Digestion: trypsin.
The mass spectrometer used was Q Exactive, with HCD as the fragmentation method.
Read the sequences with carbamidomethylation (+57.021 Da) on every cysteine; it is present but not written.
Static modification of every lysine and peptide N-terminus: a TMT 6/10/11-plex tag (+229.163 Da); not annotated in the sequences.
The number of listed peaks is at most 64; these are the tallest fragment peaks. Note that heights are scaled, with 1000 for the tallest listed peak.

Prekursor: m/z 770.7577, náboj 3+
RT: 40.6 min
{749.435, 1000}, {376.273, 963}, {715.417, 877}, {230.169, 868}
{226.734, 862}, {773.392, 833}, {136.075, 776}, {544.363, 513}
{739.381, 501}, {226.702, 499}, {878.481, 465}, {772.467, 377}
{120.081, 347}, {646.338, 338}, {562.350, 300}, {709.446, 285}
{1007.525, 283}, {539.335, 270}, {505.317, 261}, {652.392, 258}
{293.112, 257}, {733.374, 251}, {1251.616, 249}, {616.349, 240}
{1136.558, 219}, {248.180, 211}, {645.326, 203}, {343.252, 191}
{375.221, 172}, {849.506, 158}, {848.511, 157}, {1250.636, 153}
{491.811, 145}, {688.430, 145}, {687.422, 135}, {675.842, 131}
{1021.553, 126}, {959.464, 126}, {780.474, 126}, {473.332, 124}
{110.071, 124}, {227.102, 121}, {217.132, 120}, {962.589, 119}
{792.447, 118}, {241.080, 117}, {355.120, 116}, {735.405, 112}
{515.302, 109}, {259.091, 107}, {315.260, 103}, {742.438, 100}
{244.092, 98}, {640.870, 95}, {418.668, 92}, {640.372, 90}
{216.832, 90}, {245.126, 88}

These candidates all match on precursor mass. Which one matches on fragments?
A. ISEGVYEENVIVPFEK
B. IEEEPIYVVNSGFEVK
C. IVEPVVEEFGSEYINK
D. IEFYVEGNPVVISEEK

Final answer: A, ISEGVYEENVIVPFEK.

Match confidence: confident, 99%
Explained peaks: 376.273 (y1) | 505.317 (y2) | 652.392 (y3) | 749.435 (y4) | 375.221 (y4^2+) | 848.511 (y5) | 343.252 (b1) | 616.349 (b4) | 715.417 (b5) | 878.481 (b6) | 1007.525 (b7) | 1136.558 (b8) | 1250.636 (b9) | 315.260 (a1) | 687.422 (a5) | 120.081 (F immonium) | 136.075 (Y immonium) | 230.169 (whole tag) | 849.506 (y5 isotope)